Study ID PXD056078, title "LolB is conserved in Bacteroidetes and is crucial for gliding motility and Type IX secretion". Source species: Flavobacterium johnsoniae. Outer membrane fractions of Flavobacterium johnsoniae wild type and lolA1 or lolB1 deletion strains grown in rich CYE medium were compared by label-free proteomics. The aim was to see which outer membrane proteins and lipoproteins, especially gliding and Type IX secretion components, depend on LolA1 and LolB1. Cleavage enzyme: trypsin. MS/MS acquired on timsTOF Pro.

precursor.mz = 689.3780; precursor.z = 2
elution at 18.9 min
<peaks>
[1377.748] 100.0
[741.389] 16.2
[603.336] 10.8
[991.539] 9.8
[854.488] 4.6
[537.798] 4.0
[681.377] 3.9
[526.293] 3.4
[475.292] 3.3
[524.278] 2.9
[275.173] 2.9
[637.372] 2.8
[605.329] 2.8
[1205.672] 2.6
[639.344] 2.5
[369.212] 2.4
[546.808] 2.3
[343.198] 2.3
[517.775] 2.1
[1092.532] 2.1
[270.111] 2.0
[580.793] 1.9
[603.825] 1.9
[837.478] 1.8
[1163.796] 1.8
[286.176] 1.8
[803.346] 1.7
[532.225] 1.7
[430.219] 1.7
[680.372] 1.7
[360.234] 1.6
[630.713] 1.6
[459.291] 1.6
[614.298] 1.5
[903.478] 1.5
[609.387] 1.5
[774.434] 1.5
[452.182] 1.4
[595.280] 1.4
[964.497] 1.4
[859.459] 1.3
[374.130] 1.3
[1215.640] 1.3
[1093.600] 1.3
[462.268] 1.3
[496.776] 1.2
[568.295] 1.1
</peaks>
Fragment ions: 275.173 [y3]; 286.176 [b3]; 369.212 [b4-H2O]; 475.292 [y5]; 524.278 [b5]; 537.798 [y10-H2O^2+]; 546.808 [y10^2+]; 603.336 [y11^2+]; 637.372 [b6]; 680.372 [p-H2O^2+]; 741.389 [y7]; 774.434 [b7]; 854.488 [y8]; 903.478 [b8]; 991.539 [y9]; 1205.672 [y11]
Candidate: TALTHIHESLGAK
Match probability: 0.99
Modified residues: none
Molecular formula: C60H100N18O19
Calculated monoisotopic mass: 1376.7412 Da
Cleavages seen: 8 of 12
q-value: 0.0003
Protein's organism: Flavobacterium johnsoniae
Neutral mass: 1376.741 Da
Specificity: one end was not made by the enzyme
Stretches of unproven order: T1-A2, S9-L10, G11-K13